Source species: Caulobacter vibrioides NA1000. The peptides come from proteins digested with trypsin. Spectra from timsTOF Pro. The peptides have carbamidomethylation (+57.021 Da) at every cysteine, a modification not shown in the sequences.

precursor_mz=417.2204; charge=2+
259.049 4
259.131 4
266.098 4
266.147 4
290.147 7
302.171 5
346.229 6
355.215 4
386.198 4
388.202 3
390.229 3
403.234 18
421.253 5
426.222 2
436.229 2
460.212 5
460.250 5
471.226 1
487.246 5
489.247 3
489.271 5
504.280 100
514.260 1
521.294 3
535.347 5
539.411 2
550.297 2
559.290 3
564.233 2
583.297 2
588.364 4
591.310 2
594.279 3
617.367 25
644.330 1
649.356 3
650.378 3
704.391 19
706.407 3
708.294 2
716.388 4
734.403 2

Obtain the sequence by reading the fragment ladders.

Neutral precursor mass: 832.426 Da, from m/z 417.2204 at charge 2+.

In the y series, reading runs from the C-terminus and begins at water plus a proton (19.018):
y2 290.147: +271.129 = a mass that would fit D + R
y3 403.234: +113.087 = L/I
y4 504.280: +101.046 = T
y5 617.367: +113.087 = L/I
y6 704.391: +87.024 = S
What remains between the final y ion and the whole peptide (MH+)? 129.04 = E

The steps fix ESLTL[271.129 Da], where a mass stands for residues that they leave open. I and L are not distinguished.

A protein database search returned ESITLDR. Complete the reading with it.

- DR: calculated 271.128, observed 271.129
Whole peptide: calculated 832.429 Da, measured 832.426.

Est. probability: 0.99
Peak labels: 290.147 (y2+), 302.171 (a3+), 386.198 (y3-NH3+), 403.234 (y3+), 487.246 (y4-NH3+), 504.280 (y4+), 617.367 (y5+), 704.391 (y6+)